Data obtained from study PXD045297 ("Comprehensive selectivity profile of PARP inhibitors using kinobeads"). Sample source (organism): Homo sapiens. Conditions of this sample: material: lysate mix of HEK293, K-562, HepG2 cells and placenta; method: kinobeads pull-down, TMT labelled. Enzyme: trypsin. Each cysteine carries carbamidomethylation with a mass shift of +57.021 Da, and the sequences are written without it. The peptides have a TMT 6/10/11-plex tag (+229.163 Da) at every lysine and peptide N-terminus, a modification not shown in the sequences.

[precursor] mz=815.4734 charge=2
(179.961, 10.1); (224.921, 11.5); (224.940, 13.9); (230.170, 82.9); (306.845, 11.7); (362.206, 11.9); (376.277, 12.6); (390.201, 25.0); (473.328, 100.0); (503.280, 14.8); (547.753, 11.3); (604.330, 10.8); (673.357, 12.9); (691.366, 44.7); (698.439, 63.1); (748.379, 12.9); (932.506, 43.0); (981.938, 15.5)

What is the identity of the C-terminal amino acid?
K = lysine.

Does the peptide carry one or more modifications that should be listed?
No modification to report.

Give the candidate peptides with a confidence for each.
CITSIQPGAPK (99%)

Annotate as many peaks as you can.
230.170 = cleaved tag, 362.206 = a1, 376.277 = y1, 390.201 = b1, 473.328 = y2, 503.280 = b2, 604.330 = b3, 673.357 = b4-H2O, 691.366 = b4, 698.439 = y5, 932.506 = b6

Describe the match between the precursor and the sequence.
That is an error of -0.2 ppm, since the calculated m/z is 815.4736.

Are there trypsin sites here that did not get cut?
Zero missed sites.